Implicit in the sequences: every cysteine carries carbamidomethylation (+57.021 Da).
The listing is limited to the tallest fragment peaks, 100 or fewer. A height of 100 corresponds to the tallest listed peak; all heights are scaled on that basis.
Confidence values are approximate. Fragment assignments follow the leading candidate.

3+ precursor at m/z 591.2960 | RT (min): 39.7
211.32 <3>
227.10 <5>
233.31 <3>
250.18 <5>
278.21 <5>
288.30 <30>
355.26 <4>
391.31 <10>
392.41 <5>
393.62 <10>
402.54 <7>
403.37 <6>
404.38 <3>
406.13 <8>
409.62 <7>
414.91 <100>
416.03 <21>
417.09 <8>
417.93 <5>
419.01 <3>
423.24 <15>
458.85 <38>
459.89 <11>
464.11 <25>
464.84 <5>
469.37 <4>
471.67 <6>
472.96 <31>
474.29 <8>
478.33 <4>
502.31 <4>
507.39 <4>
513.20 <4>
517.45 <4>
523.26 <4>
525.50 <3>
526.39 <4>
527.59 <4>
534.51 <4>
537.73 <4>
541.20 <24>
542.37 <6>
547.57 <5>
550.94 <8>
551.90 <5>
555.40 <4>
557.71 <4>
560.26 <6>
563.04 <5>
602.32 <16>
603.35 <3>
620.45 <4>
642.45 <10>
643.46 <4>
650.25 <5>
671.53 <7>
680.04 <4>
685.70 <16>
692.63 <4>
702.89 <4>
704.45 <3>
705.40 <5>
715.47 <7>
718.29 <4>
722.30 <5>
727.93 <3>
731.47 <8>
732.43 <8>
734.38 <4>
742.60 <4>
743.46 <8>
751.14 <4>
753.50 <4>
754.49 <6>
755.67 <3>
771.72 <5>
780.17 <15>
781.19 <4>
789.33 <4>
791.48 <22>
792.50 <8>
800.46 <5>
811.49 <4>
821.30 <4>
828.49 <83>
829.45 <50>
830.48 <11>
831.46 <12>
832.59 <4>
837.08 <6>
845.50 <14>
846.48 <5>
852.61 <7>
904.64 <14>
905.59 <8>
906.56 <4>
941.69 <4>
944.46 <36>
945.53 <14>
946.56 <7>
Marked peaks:
288.30 → y2
474.29 → y4
602.32 → y5
731.47 → y6
828.49 → y7
414.91 → y7 2+
780.17 → y13 2+
831.46 → b7
944.46 → b8
472.96 → b8 2+
685.70 → b12 2+
603.35 → y5 M+1
829.45 → y7 M+1
832.59 → b7 M+1
945.53 → b8 M+1
Rank 1: VNSRDVCLPEQADLR - near certain, 99%
Chemical formula: C72H122N24O26S | Monoisotopic mass: 1770.8683 Da | Precursor mass error: -1.2 ppm | Matched intensity: 42% | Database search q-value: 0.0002 | Residues the ladder does not order: V1-N2, S3-C7, L14-R15

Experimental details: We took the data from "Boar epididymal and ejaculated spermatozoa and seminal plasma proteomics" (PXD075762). The biological material was derived from Sus scrofa domesticus. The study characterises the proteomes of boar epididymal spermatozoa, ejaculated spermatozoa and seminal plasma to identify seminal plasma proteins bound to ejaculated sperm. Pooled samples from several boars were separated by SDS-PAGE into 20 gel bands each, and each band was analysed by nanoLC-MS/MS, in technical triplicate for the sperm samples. Sample details: strain: Pietrain; material: ejaculated spermatozoa; health: mature fertile; fraction: gel band 3; extract: SDS extraction, SDS-PAGE in-gel tryptic digest. Proteolysis was carried out with trypsin. Acquisition: CID on LTQ Orbitrap Velos. Low-resolution MS/MS; allow 0.5 m/z on fragment masses.